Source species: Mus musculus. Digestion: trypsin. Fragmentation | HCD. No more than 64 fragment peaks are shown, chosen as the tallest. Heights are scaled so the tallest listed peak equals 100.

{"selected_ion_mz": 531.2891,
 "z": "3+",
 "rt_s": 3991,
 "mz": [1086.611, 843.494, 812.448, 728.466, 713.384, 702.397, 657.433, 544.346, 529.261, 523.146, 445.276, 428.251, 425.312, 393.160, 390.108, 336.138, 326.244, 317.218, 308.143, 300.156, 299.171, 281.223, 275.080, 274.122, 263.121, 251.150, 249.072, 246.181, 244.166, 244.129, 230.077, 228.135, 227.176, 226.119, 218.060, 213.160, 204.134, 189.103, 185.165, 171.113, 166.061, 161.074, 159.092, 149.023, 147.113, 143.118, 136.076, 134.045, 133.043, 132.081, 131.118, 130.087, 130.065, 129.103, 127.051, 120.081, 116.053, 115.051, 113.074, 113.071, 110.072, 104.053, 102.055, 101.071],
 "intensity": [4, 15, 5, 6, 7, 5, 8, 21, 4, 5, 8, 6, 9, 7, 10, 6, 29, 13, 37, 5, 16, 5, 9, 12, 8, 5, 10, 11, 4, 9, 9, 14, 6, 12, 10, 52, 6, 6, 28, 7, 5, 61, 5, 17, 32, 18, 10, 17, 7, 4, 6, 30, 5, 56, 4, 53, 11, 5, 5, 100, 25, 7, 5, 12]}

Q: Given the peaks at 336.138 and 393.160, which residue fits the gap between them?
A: Gap of 57.022 observed, consistent with residue mass 57.021 for glycine (G).

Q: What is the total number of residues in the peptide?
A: Number of residues: 14.

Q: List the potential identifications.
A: (cam)-MFGIDKDAIVQAVK
Estimated probability: 0.85
Not ruled out: M(cam)FGIDKDAIVQAVK (0.05)
The peaks do not settle the modification site.

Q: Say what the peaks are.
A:
mz,ion
147.113,y1
246.181,y2
317.218,y3
445.276,y4
544.346,y5
657.433,y6
728.466,y7
843.494,y8
1086.611,y10
702.397,y13++
336.138,b2
393.160,b3
129.103,y1-H2O
130.087,y1-NH3
428.251,y4-NH3
161.074,a1
308.143,a2
299.171,VQA internal
300.156,DAI internal
101.071,immonium Q
104.053,immonium M
120.081,immonium F

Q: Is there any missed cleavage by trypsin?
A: The number of missed sites is 1: after K6.

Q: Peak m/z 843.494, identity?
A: At m/z 843.494 the ion is y8, which denotes the last 8 residues (DAIVQAVK), charge 1+.

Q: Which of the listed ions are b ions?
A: b2 and b3.